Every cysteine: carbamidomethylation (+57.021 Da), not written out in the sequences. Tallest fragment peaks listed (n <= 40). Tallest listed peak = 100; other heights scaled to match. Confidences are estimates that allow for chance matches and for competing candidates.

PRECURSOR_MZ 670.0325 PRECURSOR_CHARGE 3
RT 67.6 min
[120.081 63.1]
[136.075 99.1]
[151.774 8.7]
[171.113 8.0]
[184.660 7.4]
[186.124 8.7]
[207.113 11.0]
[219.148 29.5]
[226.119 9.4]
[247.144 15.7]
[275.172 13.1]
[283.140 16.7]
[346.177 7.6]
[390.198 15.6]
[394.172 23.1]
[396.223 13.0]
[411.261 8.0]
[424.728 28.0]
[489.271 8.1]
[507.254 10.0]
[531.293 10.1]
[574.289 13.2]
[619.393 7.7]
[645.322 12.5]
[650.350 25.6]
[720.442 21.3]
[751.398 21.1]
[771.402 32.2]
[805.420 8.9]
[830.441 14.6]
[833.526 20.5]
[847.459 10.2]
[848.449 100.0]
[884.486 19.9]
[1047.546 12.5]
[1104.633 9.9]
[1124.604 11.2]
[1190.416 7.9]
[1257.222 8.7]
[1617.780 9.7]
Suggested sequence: FVIEPQGLYLPTFLN[Deamidated]AGK, 0.99
PTMs: deamidation on N15
Chemical formula: C97H146N20O26
Monoisotopic mass: 2007.0717 Da
Precursor error: +2.0 ppm
Matched intensity: 77%
Bonds covered: 10 of 17
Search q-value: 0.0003
Residues the ladder does not order: F1-V2, I3-E4, P5-G7, F13-L14, A16-K18
Interpreted peaks: 275.172 -> y3, 390.198 -> y4, 650.350 -> y6, 751.398 -> y7, 848.449 -> y8, 424.728 -> y8++, 1124.604 -> y10, 247.144 -> b2, 489.271 -> b4, 771.402 -> b7, 884.486 -> b8, 1047.546 -> b9, 186.124 -> y2-H2O, 830.441 -> y8-H2O, 219.148 -> a2, 171.113 -> int. GL, 226.119 -> int. PQ, 283.140 -> int. PQG, 346.177 -> int. PTF, 396.223 -> int. PQGL, 574.289 -> int. PTFLN[Deamidated], 645.322 -> int. PTFLN[Deamidated]A, 120.081 -> Imm-F, 136.075 -> Imm-Y

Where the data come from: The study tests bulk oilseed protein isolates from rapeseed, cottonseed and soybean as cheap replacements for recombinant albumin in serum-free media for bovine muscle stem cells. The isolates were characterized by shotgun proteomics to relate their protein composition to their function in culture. Conditions of this sample: organism: Brassica napus; material: rapeseed protein isolate; extract: alkaline extraction, acid precipitation, soluble at pH 7.2, ultrafiltration 3 kDa. Proteins were cut into peptides with trypsin. Fragmentation: HCD; instrument: Orbitrap Exploris 480.